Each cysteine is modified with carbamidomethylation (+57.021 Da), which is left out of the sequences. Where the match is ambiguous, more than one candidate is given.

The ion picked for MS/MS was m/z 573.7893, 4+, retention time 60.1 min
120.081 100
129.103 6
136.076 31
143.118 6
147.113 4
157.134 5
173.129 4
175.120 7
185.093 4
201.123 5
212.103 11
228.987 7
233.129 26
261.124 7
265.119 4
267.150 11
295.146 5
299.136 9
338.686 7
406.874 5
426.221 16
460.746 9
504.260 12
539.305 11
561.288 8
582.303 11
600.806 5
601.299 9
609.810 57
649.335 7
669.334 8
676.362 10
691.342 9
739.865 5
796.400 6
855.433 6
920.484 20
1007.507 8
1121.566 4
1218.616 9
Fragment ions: 175.120 -> y1; 426.221 -> y4; 539.305 -> y5; 676.362 -> y6; 338.686 -> y6^2; 920.484 -> y8; 460.746 -> y8^2; 1007.507 -> y9; 504.260 -> y9^2; 1121.566 -> y10; 561.288 -> y10^2; 1218.616 -> y11; 609.810 -> y11^2; 406.874 -> y11^3; 691.342 -> y12^2; 739.865 -> y13^2; 295.146 -> b2; 600.806 -> y11-H2O^2; 601.299 -> y11-NH3^2; 649.335 -> b6-H2O; 796.400 -> b7-H2O; 267.150 -> a2; 173.129 -> int TV-CO; 185.093 -> int SP; 201.123 -> int TV; 212.103 -> int PN; 233.129 -> int PY-CO; 261.124 -> int PY; 299.136 -> int PNS; 120.081 -> immonium F; 136.076 -> immonium Y
ID: FFTTVAFPYPNSPFHLGHGR (0.99)
Mods: none
Theoretical neutral mass: 2291.1276 Da
Matched intensity: 88%
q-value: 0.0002
Precursor neutral mass: 2291.128 Da
Residues whose order the peaks leave open: T3-F7, P13-F14, G17-G19

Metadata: Sample details: organism: Metallosphaera javensis and Candidatus Micrarchaeota ARM-1; material: whole cells; treatment: co-culture with symbiont ARM-1. The proteins underwent trypsin digestion. Precursors were fragmented using HCD; instrument: Orbitrap Exploris 480.